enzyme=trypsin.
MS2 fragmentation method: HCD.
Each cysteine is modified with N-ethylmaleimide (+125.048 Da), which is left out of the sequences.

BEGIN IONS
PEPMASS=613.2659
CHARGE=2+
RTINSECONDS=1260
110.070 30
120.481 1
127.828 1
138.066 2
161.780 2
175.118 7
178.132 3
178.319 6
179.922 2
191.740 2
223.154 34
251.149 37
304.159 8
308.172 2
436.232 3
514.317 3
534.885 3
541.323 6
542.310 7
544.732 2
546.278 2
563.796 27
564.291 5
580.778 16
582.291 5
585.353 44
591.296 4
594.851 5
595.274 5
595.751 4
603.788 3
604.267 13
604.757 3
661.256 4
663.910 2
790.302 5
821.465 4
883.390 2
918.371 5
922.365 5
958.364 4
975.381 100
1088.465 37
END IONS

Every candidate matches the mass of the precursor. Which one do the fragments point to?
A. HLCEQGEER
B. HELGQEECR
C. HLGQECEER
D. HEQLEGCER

The peptide is HLGQECEER (C).

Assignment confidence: 99%
Peak assignments:
175.118 y1
304.159 y2
661.256 y4
790.302 y5
918.371 y6
975.381 y7
1088.465 y8
544.732 y8^2
251.149 b2
308.172 b3
436.232 b4
922.365 b7
958.364 y7-NH3
223.154 a2
604.267 prec-H2O^2
604.757 prec-NH3^2
110.070 imm H